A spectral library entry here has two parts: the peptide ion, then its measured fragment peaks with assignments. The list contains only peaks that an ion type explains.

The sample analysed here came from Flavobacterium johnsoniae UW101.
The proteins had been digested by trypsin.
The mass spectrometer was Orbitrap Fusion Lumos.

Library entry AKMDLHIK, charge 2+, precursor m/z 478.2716
m=110.071 h=0.11 (Imm-H)
m=129.102 h=1.00 (y1-H2O)
m=130.085 h=0.11 (y1-NH3)
m=147.112 h=0.18 (y1)
m=183.113 h=0.06 (b2-NH3)
m=200.139 h=0.12 (b2)
m=260.196 h=0.08 (y2)
m=397.254 h=0.12 (y3)
m=442.756 h=0.06 (y7 2+)
m=497.218 h=0.14 (internal MDLH)
m=510.338 h=0.13 (y4)
m=625.363 h=0.11 (y5)
m=756.406 h=0.36 (y6)
Confidence: 99%

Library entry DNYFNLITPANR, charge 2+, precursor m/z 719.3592
m=136.075 h=0.27 (Imm-Y)
m=230.077 h=0.90 (b2)
m=393.142 h=0.18 (b3)
m=440.226 h=0.22 (y4-NH3)
m=457.252 h=0.72 (y4)
m=558.299 h=0.96 (y5)
m=671.385 h=1.00 (y6)
m=784.469 h=0.39 (y7)
m=898.511 h=0.89 (y8)
m=1045.579 h=0.64 (y9)
Confidence: 99%